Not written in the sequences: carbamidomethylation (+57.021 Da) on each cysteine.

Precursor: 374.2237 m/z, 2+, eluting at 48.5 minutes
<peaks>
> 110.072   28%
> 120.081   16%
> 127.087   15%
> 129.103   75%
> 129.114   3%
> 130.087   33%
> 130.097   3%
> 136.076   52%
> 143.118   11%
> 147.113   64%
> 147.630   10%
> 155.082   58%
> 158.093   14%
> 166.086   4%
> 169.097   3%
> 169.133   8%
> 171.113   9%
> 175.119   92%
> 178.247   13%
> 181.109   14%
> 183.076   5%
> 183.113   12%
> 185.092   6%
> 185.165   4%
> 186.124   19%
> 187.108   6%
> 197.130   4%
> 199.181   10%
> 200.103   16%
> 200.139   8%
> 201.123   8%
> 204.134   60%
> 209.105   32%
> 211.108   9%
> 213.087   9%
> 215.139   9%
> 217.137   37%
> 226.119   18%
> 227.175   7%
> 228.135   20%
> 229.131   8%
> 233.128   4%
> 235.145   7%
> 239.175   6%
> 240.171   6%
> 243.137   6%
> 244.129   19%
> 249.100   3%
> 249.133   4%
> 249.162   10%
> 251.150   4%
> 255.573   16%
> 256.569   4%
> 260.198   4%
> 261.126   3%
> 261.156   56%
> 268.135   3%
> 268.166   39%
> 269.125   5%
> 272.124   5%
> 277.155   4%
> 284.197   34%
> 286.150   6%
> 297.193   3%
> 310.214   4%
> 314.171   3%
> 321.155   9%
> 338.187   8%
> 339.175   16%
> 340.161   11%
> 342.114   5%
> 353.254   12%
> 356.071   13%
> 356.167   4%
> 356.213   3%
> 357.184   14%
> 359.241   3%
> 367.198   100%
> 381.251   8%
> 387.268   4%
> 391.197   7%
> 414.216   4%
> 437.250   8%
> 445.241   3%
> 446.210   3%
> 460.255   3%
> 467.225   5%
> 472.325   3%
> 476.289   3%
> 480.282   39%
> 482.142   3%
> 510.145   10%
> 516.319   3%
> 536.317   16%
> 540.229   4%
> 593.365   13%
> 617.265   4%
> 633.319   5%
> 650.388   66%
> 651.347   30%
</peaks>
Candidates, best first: {"PGIIYGK": "99%"}
Theoretical neutral mass: 746.4327 Da | Bond coverage: 6 of 6 | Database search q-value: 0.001 | Neutral mass: 746.433 Da | Termini: one end was not made by the enzyme | Residues the ladder does not order: none
Explained peaks:
127.087 a2
129.103 y1-18
130.087 y1-17
136.076 imm Y
147.113 y1
155.082 b2
186.124 y2-18
187.108 y2-17
204.134 y2
240.171 a3
268.166 b3
284.197 internal-GII
353.254 a4
367.198 y3
381.251 b4
480.282 y4
593.365 y5
650.388 y6

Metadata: Sample origin: Moorella thermoacetica ATCC 39073. Conditions of this sample: strain: ATCC 39073. The protein sample was treated with trypsin for digestion. For these measurements the instrument was Orbitrap Fusion Lumos and fragmentation was done by HCD.